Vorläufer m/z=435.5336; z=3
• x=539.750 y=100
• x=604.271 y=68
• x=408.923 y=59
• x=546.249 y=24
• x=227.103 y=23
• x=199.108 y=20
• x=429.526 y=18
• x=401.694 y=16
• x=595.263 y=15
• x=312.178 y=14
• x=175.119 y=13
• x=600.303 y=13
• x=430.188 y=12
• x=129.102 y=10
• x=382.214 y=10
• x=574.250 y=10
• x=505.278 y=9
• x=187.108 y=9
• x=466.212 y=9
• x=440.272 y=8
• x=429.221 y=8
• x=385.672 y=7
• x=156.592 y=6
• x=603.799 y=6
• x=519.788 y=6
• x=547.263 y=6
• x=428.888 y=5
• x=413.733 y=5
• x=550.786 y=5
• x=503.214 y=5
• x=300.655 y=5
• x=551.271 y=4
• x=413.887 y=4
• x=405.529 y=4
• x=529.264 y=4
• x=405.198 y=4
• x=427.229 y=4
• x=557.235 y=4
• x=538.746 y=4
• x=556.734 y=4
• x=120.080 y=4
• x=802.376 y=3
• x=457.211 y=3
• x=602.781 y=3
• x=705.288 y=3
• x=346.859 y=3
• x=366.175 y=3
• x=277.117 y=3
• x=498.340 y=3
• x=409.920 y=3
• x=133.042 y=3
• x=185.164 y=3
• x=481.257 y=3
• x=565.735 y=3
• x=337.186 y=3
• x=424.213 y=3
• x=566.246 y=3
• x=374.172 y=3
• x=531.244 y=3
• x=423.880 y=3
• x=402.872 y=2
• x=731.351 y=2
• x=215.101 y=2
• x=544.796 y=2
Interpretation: PEFEAMC(+57.02)KHR (99%)
Molecular formula: C55H85N17O16S2 | Mass error: -0.9 ppm | Bond coverage: 9 of 9 | Neutral mass: 1303.579 Da
Explained peaks:
539.75  y8++
604.27  y9++
227.10  b2
199.11  a2
429.53  prec-H2O+++
401.69  y6++
595.26  y9-H2O++
312.18  y2
175.12  y1
600.30  y4
574.25  b5
466.21  y7++
440.27  y3
156.59  y2++
503.21  b4
300.66  y4++
557.24  MC(+57.02)KH internal
556.73  b9-H2O++
120.08  imm. F
802.38  y6
457.21  y7-H2O++
705.29  b6
366.18  y5++
277.12  EF internal
133.04  imm. C(cam)
374.17  b3
731.35  y5

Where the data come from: Ions fragmented via HCD. Sample: chemically synthesised peptides.